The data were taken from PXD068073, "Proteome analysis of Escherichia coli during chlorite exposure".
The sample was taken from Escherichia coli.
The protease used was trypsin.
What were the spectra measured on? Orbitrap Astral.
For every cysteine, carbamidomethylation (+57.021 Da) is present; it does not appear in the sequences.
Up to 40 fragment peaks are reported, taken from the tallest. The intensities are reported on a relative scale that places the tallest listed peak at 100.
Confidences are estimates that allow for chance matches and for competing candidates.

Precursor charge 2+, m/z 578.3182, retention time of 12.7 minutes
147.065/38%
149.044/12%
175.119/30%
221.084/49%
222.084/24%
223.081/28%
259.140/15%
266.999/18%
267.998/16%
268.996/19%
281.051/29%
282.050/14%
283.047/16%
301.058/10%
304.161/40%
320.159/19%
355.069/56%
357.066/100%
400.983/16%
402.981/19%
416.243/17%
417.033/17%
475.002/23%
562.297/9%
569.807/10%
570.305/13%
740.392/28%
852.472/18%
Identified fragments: 175.119 -> y1 +R | 304.161 -> y2 +E | 740.392 -> y6 | 416.243 -> b3 +MKR | 852.472 -> b7 | 569.807 -> precursor-NH3^2 | 570.305 -> precursor-NH3^2 isotope
ID: MKRPPLEER (possible, 55%)
Precursor neutral mass: 1154.622 Da